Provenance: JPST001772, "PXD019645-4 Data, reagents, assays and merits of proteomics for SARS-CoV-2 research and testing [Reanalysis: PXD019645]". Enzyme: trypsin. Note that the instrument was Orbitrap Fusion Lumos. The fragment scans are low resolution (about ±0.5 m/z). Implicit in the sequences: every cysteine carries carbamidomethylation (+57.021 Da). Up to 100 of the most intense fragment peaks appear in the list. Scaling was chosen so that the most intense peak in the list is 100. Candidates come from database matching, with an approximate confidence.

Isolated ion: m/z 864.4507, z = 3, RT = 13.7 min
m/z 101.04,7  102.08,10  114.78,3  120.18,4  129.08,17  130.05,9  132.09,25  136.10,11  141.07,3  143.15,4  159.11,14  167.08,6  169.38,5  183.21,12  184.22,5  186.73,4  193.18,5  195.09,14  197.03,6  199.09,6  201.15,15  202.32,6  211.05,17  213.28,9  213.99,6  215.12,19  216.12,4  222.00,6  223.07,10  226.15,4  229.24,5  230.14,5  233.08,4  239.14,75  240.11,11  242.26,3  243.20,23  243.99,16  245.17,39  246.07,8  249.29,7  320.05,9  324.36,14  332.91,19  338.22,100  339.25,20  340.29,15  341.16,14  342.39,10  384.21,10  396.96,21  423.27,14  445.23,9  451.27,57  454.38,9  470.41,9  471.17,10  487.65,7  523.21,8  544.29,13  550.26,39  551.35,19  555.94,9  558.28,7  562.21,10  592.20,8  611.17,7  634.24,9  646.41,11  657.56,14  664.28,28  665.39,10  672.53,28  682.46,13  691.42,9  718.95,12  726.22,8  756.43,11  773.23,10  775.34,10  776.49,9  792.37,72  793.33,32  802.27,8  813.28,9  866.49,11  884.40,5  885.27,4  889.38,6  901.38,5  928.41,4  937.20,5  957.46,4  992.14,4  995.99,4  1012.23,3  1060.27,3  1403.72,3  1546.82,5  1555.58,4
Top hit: THVIVNQPLEGEETQKWDIEIL
Probability correct: 99%
Chemical formula: C116H183N29O38
Calculated mass: 2590.3279 Da
Explained intensity: 48%
Ions assigned: 120.18 b2++ | 132.09 y1 | 159.11 imm(W) | 211.05 a2 | 226.15 b4++ | 239.14 b2 | 245.17 y2 | 332.91 b6++ | 338.22 b3 | 396.96 b7++ | 423.27 a4 | 445.23 b8++ | 451.27 b4 | 550.26 b5 | 551.35 b5 M+1 | 646.41 b6-H2O | 664.28 b6 or b17+++ | 775.34 b7-NH3 | 792.37 b7 | 793.33 b7 M+1 | 889.38 b8 | 995.99 b17++ | 1403.72 y11